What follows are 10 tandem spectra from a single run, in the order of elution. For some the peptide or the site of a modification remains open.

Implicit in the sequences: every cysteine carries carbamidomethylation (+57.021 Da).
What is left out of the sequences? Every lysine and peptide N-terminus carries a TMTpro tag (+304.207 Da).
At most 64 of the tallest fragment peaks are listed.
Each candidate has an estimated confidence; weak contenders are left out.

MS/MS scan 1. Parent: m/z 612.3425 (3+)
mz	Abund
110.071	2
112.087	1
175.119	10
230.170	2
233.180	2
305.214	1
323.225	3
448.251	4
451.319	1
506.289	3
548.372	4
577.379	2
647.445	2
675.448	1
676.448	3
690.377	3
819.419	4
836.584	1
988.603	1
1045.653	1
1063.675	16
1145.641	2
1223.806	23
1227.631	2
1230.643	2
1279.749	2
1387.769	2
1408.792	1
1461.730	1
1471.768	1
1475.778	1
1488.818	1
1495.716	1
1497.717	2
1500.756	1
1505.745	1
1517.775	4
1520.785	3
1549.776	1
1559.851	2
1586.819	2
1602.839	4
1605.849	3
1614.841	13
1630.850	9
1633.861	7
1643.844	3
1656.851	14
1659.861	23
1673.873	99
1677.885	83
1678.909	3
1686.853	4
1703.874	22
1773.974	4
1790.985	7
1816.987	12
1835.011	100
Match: KQEELETATR with a sodium ion in place of a proton (+21.982 Da) (unlocalised)
Estimated probability: 40%
Observed mass: 1834.006 Da
Matched peaks: y1 (175.119), y4 (448.251), y6 (690.377), y7 (819.419), b4 (1145.641), b6 (1387.769), b7 (1488.818), b8 (1559.851), a3 (988.603), p (1835.011), Imm-R-NH3 (112.087), cleaved tag (305.214)

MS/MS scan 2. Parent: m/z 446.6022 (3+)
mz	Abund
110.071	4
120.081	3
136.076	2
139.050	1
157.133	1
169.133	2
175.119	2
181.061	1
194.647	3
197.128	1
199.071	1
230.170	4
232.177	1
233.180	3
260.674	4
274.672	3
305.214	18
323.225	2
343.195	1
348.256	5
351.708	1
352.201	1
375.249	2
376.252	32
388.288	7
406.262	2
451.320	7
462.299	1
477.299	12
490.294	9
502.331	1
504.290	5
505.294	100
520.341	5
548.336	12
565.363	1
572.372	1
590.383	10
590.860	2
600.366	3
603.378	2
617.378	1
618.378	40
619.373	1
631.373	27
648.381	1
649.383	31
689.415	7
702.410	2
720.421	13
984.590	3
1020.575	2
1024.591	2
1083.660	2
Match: AELAES[Dehydrated]K
Estimated probability: 85%
Mods: dehydration on S6; Molecular formula: C47[13C]14H102N10[15N]4O18; Theoretical neutral mass: 1336.7848 Da; Precursor error: +0.0 ppm; Matched intensity: 78%; Cleavages seen: 6 of 6; Observed mass: 1336.785 Da
Matched peaks: y1 (451.320), y2 (520.341), y2++ (260.674), y3 (649.383), y4 (720.421), b1 (376.252), b2 (505.294), b3 (618.378), b4 (689.415), y2-H2O (502.331), y3-H2O (631.373), y4-H2O (702.410), y4-H2O++ (351.708), y4-NH3++ (352.201), b3-H2O (600.366), a1 (348.256), a2 (477.299), a3 (590.383), ES[Dehydrated]-H2O internal (181.061), ES[Dehydrated] internal (199.071), cleaved tag (305.214)

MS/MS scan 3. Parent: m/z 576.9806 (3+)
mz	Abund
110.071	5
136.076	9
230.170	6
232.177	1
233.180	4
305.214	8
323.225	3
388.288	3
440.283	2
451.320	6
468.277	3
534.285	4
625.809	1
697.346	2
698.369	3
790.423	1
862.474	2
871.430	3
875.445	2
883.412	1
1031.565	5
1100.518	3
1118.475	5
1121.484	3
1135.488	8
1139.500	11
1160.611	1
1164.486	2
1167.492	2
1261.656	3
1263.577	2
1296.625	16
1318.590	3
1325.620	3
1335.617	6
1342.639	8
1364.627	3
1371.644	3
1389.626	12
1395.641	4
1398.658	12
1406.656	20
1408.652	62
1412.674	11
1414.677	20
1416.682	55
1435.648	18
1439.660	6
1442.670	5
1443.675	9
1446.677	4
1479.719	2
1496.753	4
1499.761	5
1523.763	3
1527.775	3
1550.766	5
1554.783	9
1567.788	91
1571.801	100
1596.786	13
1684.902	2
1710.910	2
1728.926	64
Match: YTEQITSEK, carrying a sodium ion in place of a proton (+21.982 Da) at an undetermined site
Estimated probability: 35%
Observed mass: 1727.920 Da
Matched peaks: y1 (451.320), y4 (790.423), y6 (1031.565), y7 (1160.611), y8 (1261.656), b1 (468.277), b3 (698.369), a1 (440.283), p (1728.926), Imm-Y (136.076), cleaved tag (305.214)

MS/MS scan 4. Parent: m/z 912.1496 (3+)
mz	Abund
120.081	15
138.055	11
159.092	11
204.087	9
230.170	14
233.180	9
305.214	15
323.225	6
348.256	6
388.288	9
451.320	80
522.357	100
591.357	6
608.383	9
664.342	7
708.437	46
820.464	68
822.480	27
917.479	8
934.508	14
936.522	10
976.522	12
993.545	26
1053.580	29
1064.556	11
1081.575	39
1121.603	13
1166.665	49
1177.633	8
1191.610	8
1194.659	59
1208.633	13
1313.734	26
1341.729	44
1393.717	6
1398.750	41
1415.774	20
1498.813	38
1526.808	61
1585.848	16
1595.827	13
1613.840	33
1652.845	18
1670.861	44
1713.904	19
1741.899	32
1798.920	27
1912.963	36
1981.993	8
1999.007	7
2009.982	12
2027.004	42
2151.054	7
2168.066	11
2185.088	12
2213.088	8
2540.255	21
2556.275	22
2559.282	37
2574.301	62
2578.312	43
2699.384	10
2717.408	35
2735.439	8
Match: FRPDNFIFGQSGAGNNWAK
Estimated probability: 99%
Mods: only the fixed ones; Molecular formula: C113[13C]14H186N30[15N]4O33; Theoretical neutral mass: 2733.4273 Da; Precursor error: -0.1 ppm; Matched intensity: 77%; Cleavages seen: 16 of 18; Observed mass: 2733.427 Da
Matched peaks: y1 (451.320), y2 (522.357), y3 (708.437), y4 (822.480), y5 (936.522), y6 (993.545), y8 (1121.603), y9 (1208.633), y11 (1393.717), b2 (608.383), b4 (820.464), b5 (934.508), b6 (1081.575), b7 (1194.659), b8 (1341.729), b9 (1398.750), b10 (1526.808), b11 (1613.840), b12 (1670.861), b13 (1741.899), b14 (1798.920), b15 (1912.963), b16 (2027.004), b17 (2213.088), y6-NH3 (976.522), y9-NH3 (1191.610), b2-NH3 (591.357), b5-NH3 (917.479), b6-NH3 (1064.556), b7-NH3 (1177.633), b11-H2O (1595.827), b12-H2O (1652.845), b16-NH3 (2009.982), a6 (1053.580), a7 (1166.665), a8 (1313.734), a10 (1498.813), a11 (1585.848), a13 (1713.904), a16 (1999.007), a17 (2185.088), Imm-F (120.081), Imm-W (159.092), cleaved tag (305.214)

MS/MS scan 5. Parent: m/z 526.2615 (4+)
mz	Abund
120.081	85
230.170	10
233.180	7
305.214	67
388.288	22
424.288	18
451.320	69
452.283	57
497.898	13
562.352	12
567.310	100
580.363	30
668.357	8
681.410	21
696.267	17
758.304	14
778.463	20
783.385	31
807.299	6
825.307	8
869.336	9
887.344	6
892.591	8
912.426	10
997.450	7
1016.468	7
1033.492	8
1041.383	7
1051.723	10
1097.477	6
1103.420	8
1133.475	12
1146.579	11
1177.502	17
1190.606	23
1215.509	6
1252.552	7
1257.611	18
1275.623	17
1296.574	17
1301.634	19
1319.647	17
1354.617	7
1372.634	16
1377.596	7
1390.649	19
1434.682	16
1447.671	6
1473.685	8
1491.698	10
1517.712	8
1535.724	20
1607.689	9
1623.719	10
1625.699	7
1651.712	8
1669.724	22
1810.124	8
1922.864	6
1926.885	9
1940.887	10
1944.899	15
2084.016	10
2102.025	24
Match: no reliable match
Observed mass: 2101.017 Da

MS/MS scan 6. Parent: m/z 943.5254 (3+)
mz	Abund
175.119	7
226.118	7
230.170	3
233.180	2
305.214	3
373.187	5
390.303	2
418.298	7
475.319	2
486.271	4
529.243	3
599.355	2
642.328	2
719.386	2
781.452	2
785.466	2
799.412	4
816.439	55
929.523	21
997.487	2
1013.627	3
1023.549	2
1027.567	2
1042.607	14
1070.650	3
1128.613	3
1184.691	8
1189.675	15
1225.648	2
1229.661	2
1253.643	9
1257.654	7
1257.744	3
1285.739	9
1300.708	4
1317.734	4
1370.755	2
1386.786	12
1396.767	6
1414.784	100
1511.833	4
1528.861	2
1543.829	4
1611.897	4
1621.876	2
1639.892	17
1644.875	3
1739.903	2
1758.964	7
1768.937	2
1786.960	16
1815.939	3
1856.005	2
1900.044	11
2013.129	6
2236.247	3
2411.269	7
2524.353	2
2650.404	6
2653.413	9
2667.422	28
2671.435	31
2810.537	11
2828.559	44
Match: unassigned
Observed mass: 2827.554 Da

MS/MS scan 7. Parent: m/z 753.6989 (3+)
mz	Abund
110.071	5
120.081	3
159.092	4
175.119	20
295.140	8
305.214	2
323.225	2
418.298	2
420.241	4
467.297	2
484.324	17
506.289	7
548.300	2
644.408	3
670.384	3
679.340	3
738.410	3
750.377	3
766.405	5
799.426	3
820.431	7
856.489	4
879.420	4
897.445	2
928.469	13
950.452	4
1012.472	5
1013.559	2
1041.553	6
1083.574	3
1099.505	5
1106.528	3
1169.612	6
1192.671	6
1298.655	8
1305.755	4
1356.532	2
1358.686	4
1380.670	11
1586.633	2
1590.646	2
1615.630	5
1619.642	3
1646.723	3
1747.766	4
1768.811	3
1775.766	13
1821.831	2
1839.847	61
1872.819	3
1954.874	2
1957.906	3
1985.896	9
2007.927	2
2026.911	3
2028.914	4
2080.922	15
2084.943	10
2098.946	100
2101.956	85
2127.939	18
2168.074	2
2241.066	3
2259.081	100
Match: no confident match
Observed mass: 2258.075 Da

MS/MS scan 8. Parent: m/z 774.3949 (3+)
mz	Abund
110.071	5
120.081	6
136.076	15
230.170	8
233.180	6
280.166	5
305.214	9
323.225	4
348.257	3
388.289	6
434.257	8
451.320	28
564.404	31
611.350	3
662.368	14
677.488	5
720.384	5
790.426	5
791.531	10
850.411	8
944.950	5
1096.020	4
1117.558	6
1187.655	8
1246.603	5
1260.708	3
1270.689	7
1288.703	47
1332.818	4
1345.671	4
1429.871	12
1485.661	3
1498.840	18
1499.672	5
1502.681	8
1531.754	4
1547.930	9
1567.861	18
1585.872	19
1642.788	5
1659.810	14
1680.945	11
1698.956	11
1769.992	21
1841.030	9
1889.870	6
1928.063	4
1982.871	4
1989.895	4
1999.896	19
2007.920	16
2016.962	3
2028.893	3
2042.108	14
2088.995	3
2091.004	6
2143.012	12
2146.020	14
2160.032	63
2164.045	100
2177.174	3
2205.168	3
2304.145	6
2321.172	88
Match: ELDQWVEQLNECK, carrying a sodium ion in place of a proton (+21.982 Da) at an undetermined site
Estimated probability: 40%
Observed mass: 2320.163 Da
Matched peaks: y1 (451.320), y2 (611.350), y6 (1117.558), y7 (1246.603), y8 (1345.671), y9 (1531.754), y10 (1659.810), b1 (434.257), b3 (662.368), b4 (790.426), y10-NH3 (1642.788), p (2321.172), cleaved tag (305.214)

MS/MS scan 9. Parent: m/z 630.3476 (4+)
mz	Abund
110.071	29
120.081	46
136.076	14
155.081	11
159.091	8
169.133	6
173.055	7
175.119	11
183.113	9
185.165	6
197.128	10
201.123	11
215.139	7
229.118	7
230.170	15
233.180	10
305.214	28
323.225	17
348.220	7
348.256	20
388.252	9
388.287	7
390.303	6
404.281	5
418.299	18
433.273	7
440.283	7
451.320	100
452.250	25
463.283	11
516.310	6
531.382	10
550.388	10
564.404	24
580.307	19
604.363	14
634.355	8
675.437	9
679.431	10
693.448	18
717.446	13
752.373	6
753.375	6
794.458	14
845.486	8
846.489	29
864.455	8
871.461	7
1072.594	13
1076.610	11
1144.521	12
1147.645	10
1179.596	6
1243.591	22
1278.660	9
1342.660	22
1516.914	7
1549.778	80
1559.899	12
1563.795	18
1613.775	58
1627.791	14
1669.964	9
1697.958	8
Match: M[Oxidation]QVNAEEVVVGDLVEIK and a sodium ion in place of a proton (+21.982 Da), position not fixed by the fragments
Estimated probability: 90%
Observed mass: 2517.361 Da
Matched peaks: y1 (451.320), y2 (564.404), y3 (693.448), b1 (452.250), b2 (580.307), b5 (864.455), b7 (1144.521), b8 (1243.591), b9 (1342.660), b12 (1613.775), y3-H2O (675.437), y4-NH3++ (388.252), b2-CH4SO (516.310), b8-CH4SO (1179.596), b9-CH4SO (1278.660), b12-CH4SO (1549.778), cleaved tag (305.214)

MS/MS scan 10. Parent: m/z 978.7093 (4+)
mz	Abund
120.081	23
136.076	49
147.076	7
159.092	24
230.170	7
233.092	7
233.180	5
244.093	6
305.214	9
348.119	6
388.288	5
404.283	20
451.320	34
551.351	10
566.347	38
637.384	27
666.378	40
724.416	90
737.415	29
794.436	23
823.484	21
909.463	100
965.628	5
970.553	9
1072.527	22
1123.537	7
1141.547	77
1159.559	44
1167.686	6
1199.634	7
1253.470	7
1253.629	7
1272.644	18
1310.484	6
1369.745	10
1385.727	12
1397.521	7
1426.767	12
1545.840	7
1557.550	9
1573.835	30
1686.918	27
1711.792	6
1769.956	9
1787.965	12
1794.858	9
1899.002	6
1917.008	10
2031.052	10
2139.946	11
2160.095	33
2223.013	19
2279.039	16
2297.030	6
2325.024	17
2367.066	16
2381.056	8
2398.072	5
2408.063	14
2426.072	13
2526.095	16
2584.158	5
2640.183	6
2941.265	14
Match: VFDAGDYSLLCSGPSEDGQTWTGGDFVSADK plus a sodium ion in place of a proton (+21.982 Da), site not determined
Estimated probability: 90%
Observed mass: 3910.808 Da
Matched peaks: y1 (451.320), y2 (566.347), y3 (637.384), y4 (724.416), y5 (823.484), y6 (970.553), y18 (2223.013), y20 (2367.066), y22 (2640.183), b1 (404.283), b2 (551.351), b3 (666.378), b4 (737.415), b5 (794.436), b6 (909.463), b7 (1072.527), b8 (1159.559), b9 (1272.644), b10 (1385.727), b17 (2139.946), b19 (2325.024), b20 (2426.072), b8-H2O (1141.547), b20-H2O (2408.063), a19 (2297.030), a20 (2398.072), DAG internal (244.093), Imm-F (120.081), Imm-Y (136.076), Imm-W (159.092), cleaved tag (305.214)

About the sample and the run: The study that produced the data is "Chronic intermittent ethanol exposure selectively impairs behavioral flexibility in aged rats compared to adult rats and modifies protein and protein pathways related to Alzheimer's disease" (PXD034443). The sample derives from Rattus norvegicus. Enzyme: trypsin. These spectra were measured on Q Exactive HF.